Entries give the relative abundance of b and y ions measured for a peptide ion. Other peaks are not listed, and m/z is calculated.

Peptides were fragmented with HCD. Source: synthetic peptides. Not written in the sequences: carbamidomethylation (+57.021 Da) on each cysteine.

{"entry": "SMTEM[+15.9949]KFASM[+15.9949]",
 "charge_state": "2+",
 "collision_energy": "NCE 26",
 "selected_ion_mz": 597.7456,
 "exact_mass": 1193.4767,
 "mzs": [1029.438,976.411,942.406,875.364,871.369,746.321,599.286,596.205,554.230,488.709,471.191,449.170,438.186,324.122,320.127,253.085,219.080,166.053],
 "intensities": [1972,9999,3274,3921,1185,5170,2263,484,751,6987,680,353,432,1189,2097,6313,4152,7094],
 "annotation": ["b9","y8","b8","y7","b7","y6","y5","b5","y9++","y8++","y4","b4","y7++","y3","b3","y2","b2","y1"]}

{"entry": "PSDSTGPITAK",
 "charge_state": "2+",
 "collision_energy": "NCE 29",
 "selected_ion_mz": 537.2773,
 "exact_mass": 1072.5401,
 "mzs": [976.495,927.442,889.463,856.405,774.436,755.357,687.404,642.273,586.356,545.220,529.334,488.199,432.282,387.151,319.198,300.119,218.150,185.092,147.113],
 "intensities": [9999,189,6044,264,2844,533,2196,149,2636,420,817,418,74,875,1910,2124,1057,2812,946],
 "annotation": ["y10","b10","y9","b9","y8","b8","y7","b7","y6","b6","y5","b5","y4","b4","y3","b3","y2","b2","y1"]}

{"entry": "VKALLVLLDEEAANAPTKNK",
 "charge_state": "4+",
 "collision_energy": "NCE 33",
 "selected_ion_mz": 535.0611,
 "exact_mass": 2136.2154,
 "mzs": [1287.618,1172.591,1043.548,914.505,850.612,843.468,806.931,772.431,757.396,737.528,700.854,664.377,658.388,644.312,624.444,587.351,586.799,525.376,522.278,490.298,467.572,457.756,422.238,412.292,389.251,386.719,312.726,299.208,294.179,263.192,261.156,228.171,147.113],
 "intensities": [264,226,674,1744,220,2042,288,1994,1770,4711,5512,135,1669,9999,6928,3542,2898,3650,2146,290,209,1933,1034,840,395,325,343,393,267,119,1387,416,703],
 "annotation": ["y12","y11","y10","y9","b8","y8","y15++","y7","y14++","b7","y13++","b19+++","y6","y12++","b6","y5","y11++","b5","y10++","y4","y13+++","y9++","y8++","b4","y3","y7++","b6++","b3","y5++","b5++","y2","b2","y1"]}

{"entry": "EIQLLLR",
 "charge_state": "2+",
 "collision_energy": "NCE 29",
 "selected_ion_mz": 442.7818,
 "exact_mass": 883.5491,
 "mzs": [755.514,642.430,514.371,484.277,401.287,378.261,371.193,321.719,288.203,243.134,175.119],
 "intensities": [91,9999,8671,66,6913,81,499,223,4655,627,2971],
 "annotation": ["y6","y5","y4","b4","y3","y6++","b3","y5++","y2","b2","y1"]}

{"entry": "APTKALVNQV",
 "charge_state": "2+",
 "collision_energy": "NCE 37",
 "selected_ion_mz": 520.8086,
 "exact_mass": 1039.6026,
 "mzs": [795.472,681.429,582.361,469.277,398.240,360.188,341.218,270.145,246.145,169.097,118.086],
 "intensities": [2925,9125,9999,6127,4855,1803,1754,2876,2729,5712,5439],
 "annotation": ["b8","b7","b6","b5","b4","y3","b7++","b3","y2","b2","y1"]}

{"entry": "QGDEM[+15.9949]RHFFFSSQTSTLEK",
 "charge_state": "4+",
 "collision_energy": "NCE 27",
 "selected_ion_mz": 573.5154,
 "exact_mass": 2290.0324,
 "mzs": [807.344,806.425,743.314,699.798,678.367,656.282,582.748,577.319,564.283,509.214,495.879,490.287,466.868,389.239,339.687,276.155,147.113],
 "intensities": [2063,1506,4018,2099,9999,1468,1678,6552,1154,976,478,2479,420,1204,1080,1128,1529],
 "annotation": ["b13++","y7","b12++","b11++","y6","b10++","b9++","y5","y10++","b8++","b12+++","y4","b11+++","y3","y6++","y2","y1"]}

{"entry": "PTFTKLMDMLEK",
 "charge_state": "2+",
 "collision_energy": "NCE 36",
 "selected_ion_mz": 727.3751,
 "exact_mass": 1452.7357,
 "mzs": [1255.642,1108.574,1065.511,1007.526,934.470,879.431,766.347,688.403,678.849,635.307,628.325,575.319,520.280,504.267,447.224,389.239,346.176,276.155,199.108,147.113],
 "intensities": [3584,5576,1548,6054,3874,8349,6264,3466,1017,3149,1180,5224,5624,1073,3464,1254,2910,4597,7289,9999],
 "annotation": ["y10","y9","b9","y8","b8","y7","y6","b6","y11++","y5","y10++","b5","y4","y8++","b4","y3","b3","y2","b2","y1"]}

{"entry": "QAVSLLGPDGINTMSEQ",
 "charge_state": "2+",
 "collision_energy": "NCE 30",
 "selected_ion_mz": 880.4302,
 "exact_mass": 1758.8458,
 "mzs": [1148.489,1091.467,1051.578,709.282,612.372,595.239,499.287,494.192,363.151,299.171,276.119,200.103,147.076],
 "intensities": [3960,1368,1501,825,747,497,1428,720,2629,3069,866,1841,9999],
 "annotation": ["y11","y10","b11","y6","b6","y5","b5","y4","y3","b3","y2","b2","y1"]}

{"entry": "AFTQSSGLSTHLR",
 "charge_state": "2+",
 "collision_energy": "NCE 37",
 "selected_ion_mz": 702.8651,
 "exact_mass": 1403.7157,
 "mzs": [1186.617,1085.570,957.511,870.479,783.447,726.426,613.342,593.812,526.310,425.262,320.160,288.203,219.113,175.119],
 "intensities": [1711,2549,9999,4829,3091,1120,2981,321,964,642,737,962,2815,2866],
 "annotation": ["y11","y10","y9","y8","y7","y6","y5","y11++","y4","y3","b3","y2","b2","y1"]}

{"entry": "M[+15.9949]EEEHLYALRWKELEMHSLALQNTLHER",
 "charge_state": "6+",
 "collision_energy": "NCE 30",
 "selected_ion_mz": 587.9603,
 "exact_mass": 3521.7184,
 "mzs": [1010.538,913.478,897.454,838.403,769.395,709.879,672.229,655.352,641.349,597.977,597.833,560.283,554.305,541.291,535.170,517.268,505.773,473.588,449.230,441.220,406.128,393.160,385.201,336.618,328.180,304.162,277.656,277.085,221.114,175.119],
 "intensities": [424,329,1074,804,2949,911,790,2115,3120,255,1528,926,5151,3755,648,1514,1500,945,727,9999,346,221,585,696,653,1936,828,669,1787,1378],
 "annotation": ["y8","y22+++","y7","b20+++","y6","y12++","b5","y5","y11++","y15+++","y10++","y14+++","y4","y9++","b4","y13+++","y8++","y12+++","y7++","y3","b3","b6++","y6++","b5++","y5++","y2","y4++","b2","y3++","y1"]}